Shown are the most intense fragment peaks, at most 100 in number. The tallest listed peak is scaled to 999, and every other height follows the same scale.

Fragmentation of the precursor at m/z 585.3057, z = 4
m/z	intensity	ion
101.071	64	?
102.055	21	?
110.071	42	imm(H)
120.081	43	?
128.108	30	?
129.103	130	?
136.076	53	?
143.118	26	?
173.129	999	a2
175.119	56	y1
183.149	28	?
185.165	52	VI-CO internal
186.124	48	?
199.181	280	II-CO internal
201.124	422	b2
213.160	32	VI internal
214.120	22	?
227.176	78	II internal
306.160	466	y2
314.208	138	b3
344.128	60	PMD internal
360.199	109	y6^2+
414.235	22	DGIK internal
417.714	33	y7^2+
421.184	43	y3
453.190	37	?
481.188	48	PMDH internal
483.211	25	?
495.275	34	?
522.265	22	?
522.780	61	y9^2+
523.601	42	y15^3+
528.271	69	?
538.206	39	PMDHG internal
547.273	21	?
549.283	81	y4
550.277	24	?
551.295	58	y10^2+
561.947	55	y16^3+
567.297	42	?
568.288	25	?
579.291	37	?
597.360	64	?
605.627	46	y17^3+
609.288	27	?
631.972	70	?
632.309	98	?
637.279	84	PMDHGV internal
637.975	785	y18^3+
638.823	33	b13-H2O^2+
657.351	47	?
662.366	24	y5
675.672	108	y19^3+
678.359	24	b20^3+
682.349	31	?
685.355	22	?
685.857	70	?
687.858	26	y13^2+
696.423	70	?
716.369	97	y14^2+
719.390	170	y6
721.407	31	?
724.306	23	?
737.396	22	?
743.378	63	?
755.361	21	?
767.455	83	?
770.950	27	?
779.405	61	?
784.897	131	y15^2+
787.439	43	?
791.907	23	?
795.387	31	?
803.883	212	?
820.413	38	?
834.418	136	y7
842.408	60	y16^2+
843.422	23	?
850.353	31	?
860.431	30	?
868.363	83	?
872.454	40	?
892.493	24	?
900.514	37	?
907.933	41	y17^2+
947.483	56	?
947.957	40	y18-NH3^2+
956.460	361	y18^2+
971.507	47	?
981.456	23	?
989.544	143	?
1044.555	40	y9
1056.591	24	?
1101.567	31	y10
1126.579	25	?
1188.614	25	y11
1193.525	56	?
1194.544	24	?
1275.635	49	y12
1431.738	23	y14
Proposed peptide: TVIIPMDHGVSSGPLDGIKDMR - 50%; or TVIIPMDHGVSSGPLDGLKDMR - 50%
The I/L forms fit the peaks equally well.

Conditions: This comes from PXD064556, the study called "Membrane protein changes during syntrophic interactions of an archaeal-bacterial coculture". Species listed for the study: Nitratidesulfovibrio vulgaris str. Hildenborough and Methanococcus maripaludis S2. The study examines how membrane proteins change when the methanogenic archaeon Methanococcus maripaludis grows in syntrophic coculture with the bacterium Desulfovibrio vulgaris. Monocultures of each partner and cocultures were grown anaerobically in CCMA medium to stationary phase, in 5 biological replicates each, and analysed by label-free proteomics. Recorded for this sample: material: whole cells; medium: CCMA medium, anaerobic, 37 °C; time: stationary phase. The proteins had been digested by trypsin. Peptides were fragmented with HCD and the spectra were recorded on Orbitrap Exploris 480.